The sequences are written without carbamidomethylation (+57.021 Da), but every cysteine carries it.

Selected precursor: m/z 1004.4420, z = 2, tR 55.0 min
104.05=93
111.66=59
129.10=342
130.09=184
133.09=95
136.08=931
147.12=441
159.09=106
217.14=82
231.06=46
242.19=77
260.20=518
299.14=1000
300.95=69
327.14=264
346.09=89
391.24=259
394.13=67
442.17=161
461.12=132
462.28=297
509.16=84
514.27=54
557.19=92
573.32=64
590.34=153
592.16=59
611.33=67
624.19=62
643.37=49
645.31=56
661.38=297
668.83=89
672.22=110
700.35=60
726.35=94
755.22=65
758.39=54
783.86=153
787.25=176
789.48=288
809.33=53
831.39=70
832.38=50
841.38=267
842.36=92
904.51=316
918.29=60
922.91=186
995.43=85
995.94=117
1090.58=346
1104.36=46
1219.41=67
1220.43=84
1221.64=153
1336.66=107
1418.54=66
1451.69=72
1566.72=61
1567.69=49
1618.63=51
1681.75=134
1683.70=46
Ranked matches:
1) YYDDDDMWDKAQAMLK: 0.99
Monoisotopic mass: 2006.8390 Da; Error: +15.1 ppm; Intensity explained: 86%; From protein: Threonine--tRNA ligase (thrS, A0A2X0S0J4); Position in protein: 430-445; Species: Brochothrix thermosphacta; Neutral mass: 2006.869 Da; Order not fixed by the main ion series: none
Interpreted peaks: immonium M at 104.05; y1-H2O at 129.10; y1-NH3 at 130.09; immonium Y at 136.08; y1 at 147.12; immonium W at 159.09; DD internal at 231.06; y2-H2O at 242.19; y2 at 260.20; a2 at 299.14; b2 at 327.14; DDD internal at 346.09; y3 at 391.24; YDD internal at 394.13; b3 at 442.17; DDDD internal at 461.12; y4 at 462.28; YDDD internal at 509.16; b4 at 557.19; y5-NH3 at 573.32; y5 at 590.34; y10^2 at 611.33; y6 at 661.38; y11^2 at 668.83; b5 at 672.22; y12^2 at 726.35; y13^2 at 783.86; b6 at 787.25; y7 at 789.48; b13^2 at 809.33; y14^2 at 841.38; y8 at 904.51; b7 at 918.29; y15^2 at 922.91; p-H2O^2 at 995.43; p-H2O^2 iso1 at 995.94; y9 at 1090.58; b9 at 1219.41; y11 at 1336.66; b11 at 1418.54; y12 at 1451.69; y13 at 1566.72; y14 at 1681.75

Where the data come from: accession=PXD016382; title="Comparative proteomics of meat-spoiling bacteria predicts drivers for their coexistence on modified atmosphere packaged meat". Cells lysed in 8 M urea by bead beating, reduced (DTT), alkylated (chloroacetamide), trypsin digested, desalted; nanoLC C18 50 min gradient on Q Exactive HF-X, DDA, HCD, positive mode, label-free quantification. Sample conditions: material: bacterial cells; medium: meat simulation medium; time: exponential growth phase. Protease for the digest: trypsin. MS2 spectra: HCD, acquired on Q Exactive HF-X.